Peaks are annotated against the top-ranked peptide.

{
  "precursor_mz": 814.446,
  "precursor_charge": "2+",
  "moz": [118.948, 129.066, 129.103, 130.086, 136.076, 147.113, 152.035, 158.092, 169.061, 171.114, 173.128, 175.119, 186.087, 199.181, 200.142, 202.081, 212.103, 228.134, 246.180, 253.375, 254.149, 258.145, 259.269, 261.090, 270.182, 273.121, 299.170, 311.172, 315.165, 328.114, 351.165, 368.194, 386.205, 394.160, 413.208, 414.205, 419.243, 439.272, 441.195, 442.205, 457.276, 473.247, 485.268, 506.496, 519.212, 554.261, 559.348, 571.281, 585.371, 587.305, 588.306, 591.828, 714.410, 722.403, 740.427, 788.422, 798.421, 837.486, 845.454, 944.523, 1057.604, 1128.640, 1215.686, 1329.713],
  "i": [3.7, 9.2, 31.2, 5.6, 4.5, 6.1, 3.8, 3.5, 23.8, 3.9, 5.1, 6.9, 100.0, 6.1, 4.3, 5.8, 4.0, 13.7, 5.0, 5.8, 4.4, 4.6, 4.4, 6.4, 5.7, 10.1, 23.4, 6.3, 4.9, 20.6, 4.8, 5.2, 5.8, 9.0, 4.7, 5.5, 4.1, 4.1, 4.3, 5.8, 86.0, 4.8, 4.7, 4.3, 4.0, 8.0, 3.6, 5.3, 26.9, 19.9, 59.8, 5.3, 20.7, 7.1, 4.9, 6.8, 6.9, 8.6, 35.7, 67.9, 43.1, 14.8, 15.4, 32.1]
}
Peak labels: y1 147.113; y2 246.180; y4 457.276; y5 585.371; y6 714.410; y7 845.454; y8 944.523; y9 1057.604; y10 1128.640; y11 1215.686; y12 1329.713; b2 186.087; b3 299.170; b4 413.208; b6 571.281; y1-18 129.103; y1-17 130.086; b2-17 169.061; b6-17 554.261; a2 158.092; internal NS 202.081; internal PN 212.103; internal LN 228.134; internal EK 258.145; internal ME 261.090; internal NSA 273.121; internal PNV 311.172; internal LNS 315.165; internal LNSA 386.205
Best match: GQLNSAIVMEKPNVK
Reliability: secure, 99%
Elemental formula: C70H122N20O22S
Theoretical neutral mass: 1626.8763 Da
Residues whose order the peaks leave open: G1-Q2, P12-N13

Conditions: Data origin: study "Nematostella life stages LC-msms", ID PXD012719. The material is from Nematostella vectensis. Proteolysis: trypsin. These spectra were measured on Q Exactive. Processing: isotope clusters collapsed and converted to charge 1; other peaks left as measured.